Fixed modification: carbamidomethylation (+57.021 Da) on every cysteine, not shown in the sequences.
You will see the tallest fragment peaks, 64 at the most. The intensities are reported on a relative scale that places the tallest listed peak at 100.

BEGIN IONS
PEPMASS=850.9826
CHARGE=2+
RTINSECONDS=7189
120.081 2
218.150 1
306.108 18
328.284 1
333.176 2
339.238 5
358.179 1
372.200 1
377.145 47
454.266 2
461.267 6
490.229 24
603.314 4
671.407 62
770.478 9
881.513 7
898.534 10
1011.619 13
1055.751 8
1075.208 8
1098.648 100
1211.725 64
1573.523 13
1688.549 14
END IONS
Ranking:
- (+43.01)-DFALLSLQVPLKDAK	favoured, 80%
- another sequence or form	outside chance, 20%
Observed mass: 1699.951 Da
Labelled peaks: y10 at 1098.65 | y11 at 1211.73 | y6 at 671.41 | b3 at 377.15 | b4 at 490.23 | b2 at 306.11 | y9 at 1011.62 | y8 at 898.53 | y7 at 770.48 | y8-NH3 at 881.51 | y4 at 461.27 | int. PLK at 339.24 | b5 at 603.31 | int. PLKD at 454.27 | Imm-F at 120.08 | y3 at 333.18 | y2 at 218.15

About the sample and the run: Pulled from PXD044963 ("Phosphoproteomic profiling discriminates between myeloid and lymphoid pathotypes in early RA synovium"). The sample material stems from Homo sapiens. Sample details: material: synovial tissue biopsy; clinical group: rheumatoid arthritis, myeloid pathotype; treatment: none (treatment-naive); extract: total proteome. Proteolytic enzyme: trypsin. Acquisition instrument: Q Exactive.